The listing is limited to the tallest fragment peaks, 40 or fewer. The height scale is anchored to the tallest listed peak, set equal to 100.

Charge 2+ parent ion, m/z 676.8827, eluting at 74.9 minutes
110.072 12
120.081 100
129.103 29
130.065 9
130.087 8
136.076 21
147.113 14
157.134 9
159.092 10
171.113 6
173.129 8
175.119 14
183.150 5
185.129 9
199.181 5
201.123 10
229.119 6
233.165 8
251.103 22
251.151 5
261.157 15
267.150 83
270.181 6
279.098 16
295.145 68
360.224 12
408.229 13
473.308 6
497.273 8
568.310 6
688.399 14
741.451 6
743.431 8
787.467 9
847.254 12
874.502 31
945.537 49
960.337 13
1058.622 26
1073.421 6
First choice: FFIASVNTLVNK
Confidence: 99%
Not ruled out: nothing close
Modifications: none
Formula: C64H101N15O17
Monoisotopic mass: 1351.7500 Da
Intensity explained: 69%
Bonds covered: 9 of 11
Organism: Homo sapiens
Neutral mass: 1351.751 Da
Stretches of unproven order: N7-T8
Ion assignments: 147.113 (y1) | 261.157 (y2) | 360.224 (y3) | 473.308 (y4) | 688.399 (y6) | 787.467 (y7) | 874.502 (y8) | 945.537 (y9) | 1058.622 (y10) | 295.145 (b2) | 408.229 (b3) | 129.103 (y1-H2O) | 130.087 (y1-NH3) | 267.150 (a2) | 157.134 (internal IA-CO) | 185.129 (internal IA) | 120.081 (Imm-F)

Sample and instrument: The material is from Homo sapiens. The experiment used HCD for fragmentation.